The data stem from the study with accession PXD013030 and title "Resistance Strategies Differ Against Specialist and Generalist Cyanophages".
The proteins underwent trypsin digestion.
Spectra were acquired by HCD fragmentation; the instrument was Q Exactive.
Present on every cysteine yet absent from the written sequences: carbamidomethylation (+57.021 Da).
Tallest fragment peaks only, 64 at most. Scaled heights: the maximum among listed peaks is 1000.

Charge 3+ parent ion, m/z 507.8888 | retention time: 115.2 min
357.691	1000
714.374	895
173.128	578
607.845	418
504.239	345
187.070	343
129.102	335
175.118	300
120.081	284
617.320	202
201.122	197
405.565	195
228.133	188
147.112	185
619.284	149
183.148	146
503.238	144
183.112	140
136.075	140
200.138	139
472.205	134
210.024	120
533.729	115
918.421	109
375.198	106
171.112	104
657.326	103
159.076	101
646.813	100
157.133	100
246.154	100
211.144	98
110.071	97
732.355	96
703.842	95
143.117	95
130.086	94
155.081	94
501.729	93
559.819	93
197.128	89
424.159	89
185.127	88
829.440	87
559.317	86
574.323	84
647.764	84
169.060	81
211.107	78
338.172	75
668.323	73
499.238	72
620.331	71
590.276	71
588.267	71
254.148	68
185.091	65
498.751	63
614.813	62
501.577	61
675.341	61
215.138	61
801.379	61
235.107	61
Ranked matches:
1. LNCSEGELFCHR: 0.99
PTMs: only the fixed ones
Formula: C62H96N20O21S2
Calculated mass: 1520.6500 Da
Precursor mass error: -3.6 ppm
Backbone bonds with an ion: 5 of 11
Order not fixed by the main ion series: L1-N2, C3-E5, G6-E7, L8-F9, C10-H11
Fragment matches: y(1) 175.118, y(3) 472.205, y(5) 732.355, y(7) 918.421, y(10)(2+) 647.764, b(2) 228.133, b(2)-NH3 211.107, a(2) 200.138, immonium H 110.071, immonium F 120.081